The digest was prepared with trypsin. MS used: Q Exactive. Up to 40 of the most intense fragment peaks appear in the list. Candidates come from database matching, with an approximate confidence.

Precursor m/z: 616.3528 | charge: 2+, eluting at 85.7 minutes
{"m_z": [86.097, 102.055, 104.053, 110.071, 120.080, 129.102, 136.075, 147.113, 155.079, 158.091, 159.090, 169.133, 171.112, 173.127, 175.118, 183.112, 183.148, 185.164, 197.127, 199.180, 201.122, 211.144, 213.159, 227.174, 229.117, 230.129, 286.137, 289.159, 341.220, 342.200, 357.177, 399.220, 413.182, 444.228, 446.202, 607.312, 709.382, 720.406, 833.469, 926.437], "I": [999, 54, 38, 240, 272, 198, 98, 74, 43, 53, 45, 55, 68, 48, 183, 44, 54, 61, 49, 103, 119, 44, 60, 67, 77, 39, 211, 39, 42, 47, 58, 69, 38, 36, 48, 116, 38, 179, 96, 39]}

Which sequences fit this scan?
IGDLLIVEFGR
Conf.: very strong

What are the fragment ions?
imm L/I 86.097
imm E 102.055
imm F 120.080
y1-NH3 158.091
b2 171.112
y1 175.118
internal IV-CO 185.164
internal LL-CO 199.180
internal DL-CO 201.122
internal IV 213.159
internal LL 227.174
internal DL 229.117
b3 286.137
internal DLL 342.200
b4 399.220
y5 607.312
y6 720.406
y7 833.469

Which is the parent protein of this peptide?
Zorya protein ZorC EH domain-containing protein (NITMOv2_3344, A0A0K2GGI5), residues 383 to 393.

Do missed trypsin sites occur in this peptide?
None present.

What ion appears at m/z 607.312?
m/z 607.312 is identified as y5, representing the last 5 residues (VEFGR), charge 1+.